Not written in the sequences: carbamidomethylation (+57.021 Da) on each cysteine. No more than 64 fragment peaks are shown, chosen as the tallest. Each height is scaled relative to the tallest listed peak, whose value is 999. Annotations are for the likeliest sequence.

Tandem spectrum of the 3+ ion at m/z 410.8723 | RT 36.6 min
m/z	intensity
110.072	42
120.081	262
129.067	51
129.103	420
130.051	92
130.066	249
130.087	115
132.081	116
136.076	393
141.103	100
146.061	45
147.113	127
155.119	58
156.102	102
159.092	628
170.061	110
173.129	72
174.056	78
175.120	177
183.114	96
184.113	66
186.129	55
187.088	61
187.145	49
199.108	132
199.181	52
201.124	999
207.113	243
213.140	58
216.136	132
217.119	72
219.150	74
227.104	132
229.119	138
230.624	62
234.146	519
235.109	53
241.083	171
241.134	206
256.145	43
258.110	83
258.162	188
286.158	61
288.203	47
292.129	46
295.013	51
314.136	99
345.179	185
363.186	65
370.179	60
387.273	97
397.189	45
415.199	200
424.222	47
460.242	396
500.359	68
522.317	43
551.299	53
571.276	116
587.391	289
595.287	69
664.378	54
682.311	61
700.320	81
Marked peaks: 147.113 -> y1 | 234.146 -> y2 | 363.186 -> y3 | 460.242 -> y4 | 230.624 -> y4^2 | 229.119 -> b2 | 415.199 -> b3 | 129.103 -> y1-18 | 130.087 -> y1-17 | 216.136 -> y2-18 | 217.119 -> y2-17 | 345.179 -> y3-18 | 571.276 -> y5-18 | 700.320 -> y6-17 | 397.189 -> b3-18 | 201.124 -> a2 | 199.108 -> internal EP-28 | 227.104 -> internal EP | 258.110 -> internal QE | 258.162 -> internal WV-28 | 286.158 -> internal WV | 314.136 -> internal PES | 159.092 -> imm. W
Leading candidate: DIWVQEPESK
Probability correct: 99%
PTMs: none | Mass error: +1.8 ppm | Bond coverage: 6 of 9 | Protein match: Amine oxidase [flavin-containing] A (MAOA, P21397) | Precursor neutral mass: 1229.595 Da | Order not shown by the fragments: D1-I2, V4-E6

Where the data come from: Material from Homo sapiens was analysed. Enzymatic digestion was performed using trypsin. Note that fragmentation was by HCD.